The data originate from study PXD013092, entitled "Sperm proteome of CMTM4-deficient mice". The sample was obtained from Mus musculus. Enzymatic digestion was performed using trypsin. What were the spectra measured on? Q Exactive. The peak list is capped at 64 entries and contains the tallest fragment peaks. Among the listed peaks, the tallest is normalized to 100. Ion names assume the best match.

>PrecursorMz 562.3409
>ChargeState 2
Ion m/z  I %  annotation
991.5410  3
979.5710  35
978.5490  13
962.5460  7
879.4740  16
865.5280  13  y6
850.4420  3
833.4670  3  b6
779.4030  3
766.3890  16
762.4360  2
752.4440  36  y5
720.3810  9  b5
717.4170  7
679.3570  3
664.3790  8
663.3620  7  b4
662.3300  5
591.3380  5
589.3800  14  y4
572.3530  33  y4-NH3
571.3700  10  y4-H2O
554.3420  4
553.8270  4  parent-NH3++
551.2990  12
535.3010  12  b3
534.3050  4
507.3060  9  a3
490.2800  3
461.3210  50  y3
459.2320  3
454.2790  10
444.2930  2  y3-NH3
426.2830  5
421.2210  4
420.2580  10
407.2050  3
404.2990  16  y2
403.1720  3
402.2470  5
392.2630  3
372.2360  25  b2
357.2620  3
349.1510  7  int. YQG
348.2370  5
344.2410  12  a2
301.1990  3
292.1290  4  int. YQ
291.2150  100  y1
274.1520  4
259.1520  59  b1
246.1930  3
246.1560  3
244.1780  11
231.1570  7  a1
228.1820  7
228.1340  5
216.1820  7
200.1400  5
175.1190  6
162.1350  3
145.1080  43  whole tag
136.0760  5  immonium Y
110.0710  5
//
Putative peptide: [iTRAQ4plex]-NIYQGIK[iTRAQ4plex] - very strong, 99%
Modified residues: an iTRAQ 4-plex tag on the N-terminus and an iTRAQ 4-plex tag on K7
Elemental formula: C46[13C]6H86N12[15N]2O13
Mass error: +2.8 ppm
Explained intensity: 65%
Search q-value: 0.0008
From protein: Dynein axonemal heavy chain 8 (Dnah8, Q91XQ0)
Protein's organism: Mus musculus
Residues whose order the peaks leave open: none